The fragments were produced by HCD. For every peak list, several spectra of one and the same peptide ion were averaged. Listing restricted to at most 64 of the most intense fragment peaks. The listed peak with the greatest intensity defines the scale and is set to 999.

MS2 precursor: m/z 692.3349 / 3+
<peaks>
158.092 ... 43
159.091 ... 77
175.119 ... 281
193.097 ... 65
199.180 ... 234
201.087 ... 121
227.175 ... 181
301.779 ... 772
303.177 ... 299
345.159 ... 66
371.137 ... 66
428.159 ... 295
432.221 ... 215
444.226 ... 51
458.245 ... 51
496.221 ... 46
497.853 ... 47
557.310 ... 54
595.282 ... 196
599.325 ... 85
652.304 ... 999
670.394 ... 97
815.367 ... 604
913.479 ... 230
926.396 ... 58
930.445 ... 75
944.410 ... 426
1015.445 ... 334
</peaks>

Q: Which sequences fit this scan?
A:
1. LLLC[Carbamidomethyl]AVNEFAEYGYEGAR: 0.99

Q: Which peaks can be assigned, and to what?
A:
652.304: y6
815.367: y7
944.410: y8
1015.445: y9
303.177: y3
175.119: y1
199.180: a2
913.479: b8
432.221: y4
595.282: y5
227.175: b2
201.087: internal AE
670.394: b6
345.159: internal LC[Carbamidomethyl]A
926.396: y8-H2O
444.226: internal LC[Carbamidomethyl]AV
458.245: internal LLC[Carbamidomethyl]A
158.092: y1-NH3

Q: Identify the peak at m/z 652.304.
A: The m/z 652.304 peak is y6, meaning the last 6 residues (GYEGAR), charge 1+.

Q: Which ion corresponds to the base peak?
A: m/z 652.304: y6, the last 6 residues (GYEGAR), charge 1+.